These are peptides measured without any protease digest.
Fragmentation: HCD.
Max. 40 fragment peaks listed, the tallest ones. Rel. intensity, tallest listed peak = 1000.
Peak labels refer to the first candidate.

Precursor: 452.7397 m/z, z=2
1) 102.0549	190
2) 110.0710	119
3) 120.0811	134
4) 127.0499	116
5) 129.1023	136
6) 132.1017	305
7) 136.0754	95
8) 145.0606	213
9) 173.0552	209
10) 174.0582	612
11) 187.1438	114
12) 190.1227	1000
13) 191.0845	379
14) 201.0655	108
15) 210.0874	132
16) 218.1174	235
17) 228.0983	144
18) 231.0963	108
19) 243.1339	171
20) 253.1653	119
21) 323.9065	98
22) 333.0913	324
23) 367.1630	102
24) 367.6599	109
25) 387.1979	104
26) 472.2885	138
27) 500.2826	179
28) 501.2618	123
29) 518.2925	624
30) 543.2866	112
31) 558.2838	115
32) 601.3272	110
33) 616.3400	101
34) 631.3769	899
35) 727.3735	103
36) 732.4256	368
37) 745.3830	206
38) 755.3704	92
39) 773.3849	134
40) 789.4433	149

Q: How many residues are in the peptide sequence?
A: The peptide is 8 residues long.

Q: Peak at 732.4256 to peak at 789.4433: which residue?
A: Gap 57.0177: glycine (G), residue mass 57.0215.

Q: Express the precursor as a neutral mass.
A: 903.465 Da. Working: subtract the proton mass 1.00728 from the m/z, then multiply by 2.

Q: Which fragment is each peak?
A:
132.1017  y1 +L
518.2925  y4 +RTE
631.3769  y5 +L
732.4256  y6 +T
789.4433  y7 +G
173.0552  b2 +DG
543.2866  b5 +TLR
773.3849  b7 +TE
387.1979  b7++
243.1339  y2-H2O
500.2826  y4-H2O
501.2618  y4-NH3
755.3704  b7-H2O
145.0606  a2
745.3830  a7
231.0963  int TE
472.2885  int TLRT
102.0549  imm E

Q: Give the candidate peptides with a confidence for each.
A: {"DGTLRTEL": "90%"}

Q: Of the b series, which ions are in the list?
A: b2, b5 and b7.

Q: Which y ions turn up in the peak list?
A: y1, y4, y5, y6 and y7.

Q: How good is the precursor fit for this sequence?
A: The mass error is -1.5 ppm, as the calculated m/z is 452.7404.